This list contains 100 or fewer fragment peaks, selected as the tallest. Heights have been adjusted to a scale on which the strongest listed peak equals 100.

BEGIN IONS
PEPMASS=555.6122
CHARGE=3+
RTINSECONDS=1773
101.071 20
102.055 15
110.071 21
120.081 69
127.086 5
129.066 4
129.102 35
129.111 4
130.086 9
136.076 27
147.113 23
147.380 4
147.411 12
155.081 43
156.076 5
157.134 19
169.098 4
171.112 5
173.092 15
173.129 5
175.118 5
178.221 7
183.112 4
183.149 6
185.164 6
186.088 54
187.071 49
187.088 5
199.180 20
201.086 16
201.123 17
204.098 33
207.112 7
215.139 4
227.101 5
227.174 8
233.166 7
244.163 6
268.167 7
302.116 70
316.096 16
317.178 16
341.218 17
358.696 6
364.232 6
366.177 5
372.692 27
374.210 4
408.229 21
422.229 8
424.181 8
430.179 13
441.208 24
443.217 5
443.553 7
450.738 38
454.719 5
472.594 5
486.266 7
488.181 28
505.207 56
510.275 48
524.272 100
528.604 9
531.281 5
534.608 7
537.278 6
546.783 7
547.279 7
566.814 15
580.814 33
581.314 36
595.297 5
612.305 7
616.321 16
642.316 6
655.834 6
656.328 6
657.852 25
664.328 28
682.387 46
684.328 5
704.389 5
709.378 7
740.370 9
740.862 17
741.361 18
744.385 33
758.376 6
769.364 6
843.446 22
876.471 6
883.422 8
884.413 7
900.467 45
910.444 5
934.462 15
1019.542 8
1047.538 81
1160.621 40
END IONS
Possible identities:
1. LIHHDQVGFIPGM(ox)QG [99%]
PTMs: oxidation on M13; Elemental formula: C74H113N21O21S; Mass error: +0.4 ppm; Cleavages seen: 10 of 14; Neutral mass: 1663.815 Da; Stretches of unproven order: H4-D5, P11-G12, Q14-G15
Ions assigned:
101.071	imm Q
110.071	imm H
120.081	imm F
127.086	int PG-CO
155.081	int PG
186.088	y2-H2O
187.071	y2-NH3
187.088	y2-H2O isotope
199.180	a2
204.098	y2
227.174	b2
268.167	int IPG
302.116	int PGM(ox)
364.232	b3
372.692	b6^2
422.229	b7^2
430.179	int PGM(ox)Q
441.208	y5-CH4SO
450.738	b8^2
488.181	y5-NH3
505.207	y5
524.272	b9^2
580.814	b10^2
581.314	b10^2 isotope
616.321	b5
657.852	b12^2
744.385	b6
758.376	y8-CH4SO
843.446	b7
900.467	b8
1019.542	a9
1047.538	b9
1160.621	b10

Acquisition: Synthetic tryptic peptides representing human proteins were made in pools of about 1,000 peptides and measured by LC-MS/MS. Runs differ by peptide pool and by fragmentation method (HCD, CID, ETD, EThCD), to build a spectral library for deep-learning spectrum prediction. Sample details: run type: standard; material: synthetic tryptic peptide pool. MS2 spectra: HCD, acquired on Orbitrap Fusion ETD. The peptides are synthetic standards.